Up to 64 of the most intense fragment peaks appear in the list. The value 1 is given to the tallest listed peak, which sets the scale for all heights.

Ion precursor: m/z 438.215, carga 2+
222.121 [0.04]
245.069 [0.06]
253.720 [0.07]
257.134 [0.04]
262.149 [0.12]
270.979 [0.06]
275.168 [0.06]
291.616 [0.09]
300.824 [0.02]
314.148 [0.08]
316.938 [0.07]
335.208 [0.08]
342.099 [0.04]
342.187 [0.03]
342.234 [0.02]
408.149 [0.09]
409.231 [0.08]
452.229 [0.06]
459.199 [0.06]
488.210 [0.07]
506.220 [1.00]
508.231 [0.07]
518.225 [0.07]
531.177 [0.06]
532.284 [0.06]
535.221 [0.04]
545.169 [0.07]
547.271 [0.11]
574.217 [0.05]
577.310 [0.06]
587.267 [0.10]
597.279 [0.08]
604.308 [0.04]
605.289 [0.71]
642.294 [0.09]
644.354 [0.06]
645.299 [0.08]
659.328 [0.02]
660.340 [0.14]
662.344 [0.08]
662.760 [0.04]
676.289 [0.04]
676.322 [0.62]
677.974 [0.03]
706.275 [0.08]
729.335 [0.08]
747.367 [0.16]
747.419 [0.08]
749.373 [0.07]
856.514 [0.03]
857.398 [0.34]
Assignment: QAAVEDSR (0.99)
Modified residues: none | Chemical formula: C34H58N12O15 | Monoisotopic mass: 874.4145 Da | Bond coverage: 5 of 7 | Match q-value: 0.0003 | Protein: DUF1330 domain-containing protein (CCNA_03572, A0A0H3CCJ9)
Peak labels: 506.220 y4+, 605.289 y5+, 676.322 y6+, 747.367 y7+, 262.149 y2+, 587.267 y5-H2O+, 488.210 y4-H2O+

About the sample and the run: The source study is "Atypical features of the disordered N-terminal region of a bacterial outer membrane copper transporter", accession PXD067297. The sample was sourced from Caulobacter vibrioides NA1000. Sample conditions: strain: NA1000; medium: PYE. Digestion protease: trypsin. MS instrument: timsTOF Pro.